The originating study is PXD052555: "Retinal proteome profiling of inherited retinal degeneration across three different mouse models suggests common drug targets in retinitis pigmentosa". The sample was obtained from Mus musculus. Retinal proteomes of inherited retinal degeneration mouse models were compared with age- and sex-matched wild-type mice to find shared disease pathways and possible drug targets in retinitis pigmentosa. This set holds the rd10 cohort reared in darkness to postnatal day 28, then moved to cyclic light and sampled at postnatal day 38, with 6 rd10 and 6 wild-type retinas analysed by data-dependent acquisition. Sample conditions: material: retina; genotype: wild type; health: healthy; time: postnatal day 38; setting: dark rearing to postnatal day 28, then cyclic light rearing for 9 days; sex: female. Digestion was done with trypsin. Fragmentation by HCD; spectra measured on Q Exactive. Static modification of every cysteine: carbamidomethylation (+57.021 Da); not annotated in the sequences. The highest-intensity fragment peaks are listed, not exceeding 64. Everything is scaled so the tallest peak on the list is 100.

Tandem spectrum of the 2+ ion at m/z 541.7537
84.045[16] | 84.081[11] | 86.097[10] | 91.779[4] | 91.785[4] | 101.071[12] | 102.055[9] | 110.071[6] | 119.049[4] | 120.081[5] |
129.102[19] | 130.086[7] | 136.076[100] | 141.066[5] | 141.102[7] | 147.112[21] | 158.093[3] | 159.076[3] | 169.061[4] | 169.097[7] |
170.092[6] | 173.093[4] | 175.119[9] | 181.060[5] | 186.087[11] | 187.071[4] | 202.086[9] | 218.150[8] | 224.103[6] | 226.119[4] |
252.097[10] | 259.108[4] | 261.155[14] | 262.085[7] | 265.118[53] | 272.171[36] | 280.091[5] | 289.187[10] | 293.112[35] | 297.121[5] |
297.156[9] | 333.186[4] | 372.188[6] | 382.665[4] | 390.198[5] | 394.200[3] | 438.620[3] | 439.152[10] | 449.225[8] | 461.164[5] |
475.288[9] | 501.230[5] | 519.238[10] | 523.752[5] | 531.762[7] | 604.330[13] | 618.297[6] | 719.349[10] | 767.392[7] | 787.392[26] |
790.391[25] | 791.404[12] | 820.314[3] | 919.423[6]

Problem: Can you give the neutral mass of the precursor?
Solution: It is 1081.493 Da, since (m/z − 1.00728) × 2 gives that value.

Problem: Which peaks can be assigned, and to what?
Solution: 147.112 y1, 261.155 y2, 390.198 y3, 519.238 y4, 618.297 y5, 719.349 y6, 790.391 y7, 919.423 y8, 293.112 b2, 129.102 y1-H2O, 130.086 y1-NH3, 372.188 y3-H2O, 501.230 y4-H2O, 265.118 a2, 173.093 internal AT, 84.045 imm. E-H2O, 84.081 imm. K-NH3, 102.055 imm. E, 136.076 imm. Y

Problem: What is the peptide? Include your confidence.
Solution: YEATVEENK - 99%

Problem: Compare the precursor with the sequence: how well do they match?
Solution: The calculated m/z equals 541.7537; accordingly, the error equals +0.1 ppm.